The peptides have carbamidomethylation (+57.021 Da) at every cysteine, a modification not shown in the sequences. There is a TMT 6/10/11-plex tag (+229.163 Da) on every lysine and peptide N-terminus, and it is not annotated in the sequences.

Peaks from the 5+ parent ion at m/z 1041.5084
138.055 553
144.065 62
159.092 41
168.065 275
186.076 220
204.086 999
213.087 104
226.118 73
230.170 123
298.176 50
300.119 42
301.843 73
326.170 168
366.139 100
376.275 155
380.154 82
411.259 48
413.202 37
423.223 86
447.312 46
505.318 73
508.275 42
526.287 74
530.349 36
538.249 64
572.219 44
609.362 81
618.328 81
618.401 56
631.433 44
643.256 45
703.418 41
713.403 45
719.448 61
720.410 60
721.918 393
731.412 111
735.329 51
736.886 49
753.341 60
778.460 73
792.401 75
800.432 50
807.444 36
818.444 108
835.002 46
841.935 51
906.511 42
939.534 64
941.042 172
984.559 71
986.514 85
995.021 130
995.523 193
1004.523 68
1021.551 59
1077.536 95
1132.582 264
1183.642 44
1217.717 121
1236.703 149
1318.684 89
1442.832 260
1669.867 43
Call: none found
Measured neutral mass: 5202.506 Da

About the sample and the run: The sample was sourced from Haliotis discus hannai. Conditions of this sample: run type: fraction series; material: cerebral ganglion; time of day: 00:00 (group D) and 12:00 (group L) mixed in TMT set. Digest: trypsin. Data were collected with HCD fragmentation on LTQ FT.